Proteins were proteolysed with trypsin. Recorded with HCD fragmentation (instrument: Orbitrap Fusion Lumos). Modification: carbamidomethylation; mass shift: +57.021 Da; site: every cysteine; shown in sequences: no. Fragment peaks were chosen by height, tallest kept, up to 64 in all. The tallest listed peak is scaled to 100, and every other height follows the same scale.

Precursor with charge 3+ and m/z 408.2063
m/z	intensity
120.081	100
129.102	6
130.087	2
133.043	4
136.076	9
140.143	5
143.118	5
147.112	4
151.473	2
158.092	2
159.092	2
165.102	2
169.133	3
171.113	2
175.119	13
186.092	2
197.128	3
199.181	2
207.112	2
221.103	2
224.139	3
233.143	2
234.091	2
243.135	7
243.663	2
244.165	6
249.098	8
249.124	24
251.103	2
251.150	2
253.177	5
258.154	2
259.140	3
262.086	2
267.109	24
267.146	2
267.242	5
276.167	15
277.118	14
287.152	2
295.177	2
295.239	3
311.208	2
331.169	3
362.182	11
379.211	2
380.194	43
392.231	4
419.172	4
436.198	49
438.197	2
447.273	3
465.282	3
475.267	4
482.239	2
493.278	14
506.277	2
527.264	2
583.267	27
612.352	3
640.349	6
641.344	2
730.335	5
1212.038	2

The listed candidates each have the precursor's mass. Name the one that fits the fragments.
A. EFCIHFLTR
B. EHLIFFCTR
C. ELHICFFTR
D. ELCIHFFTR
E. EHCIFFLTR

B, that is, EHLIFFCTR.

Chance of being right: 99%
Fragment ions: y1 at 175.12, y2 at 276.17, y3 at 436.20, y4 at 583.27, y5 at 730.34, b2 at 267.11, b3 at 380.19, b4 at 493.28, b5 at 640.35, y1-NH3 at 158.09, y2-H2O at 258.15, y2-NH3 at 259.14, y3-NH3 at 419.17, b2-H2O at 249.10, b3-H2O at 362.18, b4-H2O at 475.27, a4 at 465.28, a5 at 612.35, internal CT-CO at 234.09, internal HL at 251.15, internal CT at 262.09, imm(F) at 120.08, imm(C(cam)) at 133.04